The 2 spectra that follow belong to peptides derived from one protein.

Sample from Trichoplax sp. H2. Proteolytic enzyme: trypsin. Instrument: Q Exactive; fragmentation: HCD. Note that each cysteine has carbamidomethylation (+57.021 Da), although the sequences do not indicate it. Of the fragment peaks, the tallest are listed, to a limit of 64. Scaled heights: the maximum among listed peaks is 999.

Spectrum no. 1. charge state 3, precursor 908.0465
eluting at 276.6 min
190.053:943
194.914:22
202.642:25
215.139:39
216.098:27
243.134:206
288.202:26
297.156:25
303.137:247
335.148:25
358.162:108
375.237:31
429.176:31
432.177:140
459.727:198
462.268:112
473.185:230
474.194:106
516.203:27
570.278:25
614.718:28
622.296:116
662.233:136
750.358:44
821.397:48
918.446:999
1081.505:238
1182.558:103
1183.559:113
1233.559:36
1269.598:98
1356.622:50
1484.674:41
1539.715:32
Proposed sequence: (ac)-M(ox)LEDDFEGGDAGASSTYPAQCSSLR (0.99)
Fragment annotation:
190.053:943 = b1
194.914:22 = n/a
202.642:25 = n/a
215.139:39 = internal-LE-28
216.098:27 = internal-GAS
243.134:206 = internal-LE
288.202:26 = y2
297.156:25 = internal-PAQ
303.137:247 = b2
335.148:25 = n/a
358.162:108 = internal-LED
375.237:31 = y3
429.176:31 = n/a
432.177:140 = b3
459.727:198 = y8(2+)
462.268:112 = y4
473.185:230 = internal-LEDD
474.194:106 = n/a
516.203:27 = n/a
570.278:25 = n/a
614.718:28 = n/a
622.296:116 = y5
662.233:136 = b5
750.358:44 = y6
821.397:48 = y7
918.446:999 = y8
1081.505:238 = y9
1182.558:103 = y10
1183.559:113 = y10 M+1
1233.559:36 = n/a
1269.598:98 = y11
1356.622:50 = y12
1484.674:41 = y14
1539.715:32 = n/a

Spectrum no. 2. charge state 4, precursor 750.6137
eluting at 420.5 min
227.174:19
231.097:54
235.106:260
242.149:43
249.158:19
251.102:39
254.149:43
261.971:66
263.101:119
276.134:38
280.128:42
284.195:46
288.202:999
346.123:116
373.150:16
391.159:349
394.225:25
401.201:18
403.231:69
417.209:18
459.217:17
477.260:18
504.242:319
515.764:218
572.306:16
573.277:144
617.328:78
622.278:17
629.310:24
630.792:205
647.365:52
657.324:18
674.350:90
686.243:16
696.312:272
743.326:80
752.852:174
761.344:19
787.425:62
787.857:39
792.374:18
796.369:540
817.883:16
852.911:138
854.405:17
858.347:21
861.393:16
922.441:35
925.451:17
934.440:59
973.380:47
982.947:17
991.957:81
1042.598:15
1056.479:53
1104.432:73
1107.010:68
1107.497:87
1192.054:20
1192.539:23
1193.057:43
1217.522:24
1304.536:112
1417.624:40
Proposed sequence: DFQLIGITEDYLSLMDDGGEIRDDLR (0.99)
Fragment annotation:
227.174:19 = internal-LI
231.097:54 = internal-TE
235.106:260 = a2
242.149:43 = internal-QL
249.158:19 = n/a
251.102:39 = n/a
254.149:43 = n/a
261.971:66 = n/a
263.101:119 = b2
276.134:38 = internal-FQ
280.128:42 = n/a
284.195:46 = internal-LIG
288.202:999 = y2
346.123:116 = internal-TED
373.150:16 = b3-18
391.159:349 = b3
394.225:25 = y6(2+)
401.201:18 = internal-GITE
403.231:69 = y3
417.209:18 = n/a
459.217:17 = n/a
477.260:18 = n/a
504.242:319 = b4
515.764:218 = y9(2+)
572.306:16 = n/a
573.277:144 = y10(2+)
617.328:78 = b5
622.278:17 = y11-17(2+)
629.310:24 = n/a
630.792:205 = y11(2+)
647.365:52 = n/a
657.324:18 = b6-17
674.350:90 = b6
686.243:16 = n/a
696.312:272 = y12(2+)
743.326:80 = n/a
752.852:174 = y13(2+)
761.344:19 = n/a
787.425:62 = b7
787.857:39 = y14-17(2+)
792.374:18 = n/a
796.369:540 = y14(2+)
817.883:16 = n/a
852.911:138 = y15(2+)
854.405:17 = n/a
858.347:21 = n/a
861.393:16 = n/a
922.441:35 = n/a
925.451:17 = n/a
934.440:59 = y16(2+)
973.380:47 = n/a
982.947:17 = y17-18(2+)
991.957:81 = y17(2+)
1042.598:15 = n/a
1056.479:53 = y18(2+)
1104.432:73 = n/a
1107.010:68 = y19(2+)
1107.497:87 = n/a
1192.054:20 = y21(2+)
1192.539:23 = n/a
1193.057:43 = n/a
1217.522:24 = n/a
1304.536:112 = n/a
1417.624:40 = n/a

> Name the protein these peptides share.
Eukaryotic translation initiation factor 5A (TRIADDRAFT_27257, B3RZU6, Trichoplax adhaerens).

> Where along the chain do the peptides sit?
MLEDDFEGGDAGASSTYPAQCSSLR (1-25), DFQLIGITEDYLSLMDDGGEIRDDLR (87-112).

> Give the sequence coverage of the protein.
Covered: 51 of 153 residues = 33%.